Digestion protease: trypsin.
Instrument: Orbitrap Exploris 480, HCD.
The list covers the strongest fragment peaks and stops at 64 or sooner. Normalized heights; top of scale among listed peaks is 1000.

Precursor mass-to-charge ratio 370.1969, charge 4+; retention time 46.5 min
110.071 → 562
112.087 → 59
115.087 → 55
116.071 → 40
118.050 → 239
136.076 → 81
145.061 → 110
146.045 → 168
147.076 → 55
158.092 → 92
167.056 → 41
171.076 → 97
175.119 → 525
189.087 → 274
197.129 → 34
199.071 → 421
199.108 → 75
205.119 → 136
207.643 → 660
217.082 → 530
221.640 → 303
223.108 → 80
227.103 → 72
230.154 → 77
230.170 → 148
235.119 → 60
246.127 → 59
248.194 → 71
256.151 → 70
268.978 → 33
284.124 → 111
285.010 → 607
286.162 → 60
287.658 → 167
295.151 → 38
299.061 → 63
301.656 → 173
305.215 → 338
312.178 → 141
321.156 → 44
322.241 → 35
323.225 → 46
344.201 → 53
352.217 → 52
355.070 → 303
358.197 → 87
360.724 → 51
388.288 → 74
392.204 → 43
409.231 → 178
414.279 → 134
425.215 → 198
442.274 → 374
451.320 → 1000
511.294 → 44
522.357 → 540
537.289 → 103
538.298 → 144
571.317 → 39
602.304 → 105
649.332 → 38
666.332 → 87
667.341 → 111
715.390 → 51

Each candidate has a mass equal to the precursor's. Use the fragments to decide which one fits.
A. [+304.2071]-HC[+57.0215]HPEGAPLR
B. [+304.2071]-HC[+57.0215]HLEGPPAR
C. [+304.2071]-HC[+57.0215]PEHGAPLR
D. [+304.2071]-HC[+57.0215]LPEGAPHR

Final answer: D, [+304.2071]-HC[+57.0215]LPEGAPHR.

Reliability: confident
Assignments: {"immonium H": 110.071, "immonium R-NH3": 112.087, "y1-NH3": 158.092, "y1": 175.119, "y3^2": 205.119, "b1^2": 221.640, "internal PEG": 284.124, "y2-NH3": 295.151, "b2^2": 301.656, "cleaved tag": 305.215, "y2": 312.178, "b3^2": 358.197, "y3-NH3": 392.204, "y3": 409.231, "a1": 414.279, "b1": 442.274, "y5": 537.289, "b2": 602.304, "y6": 666.332, "b3": 715.390}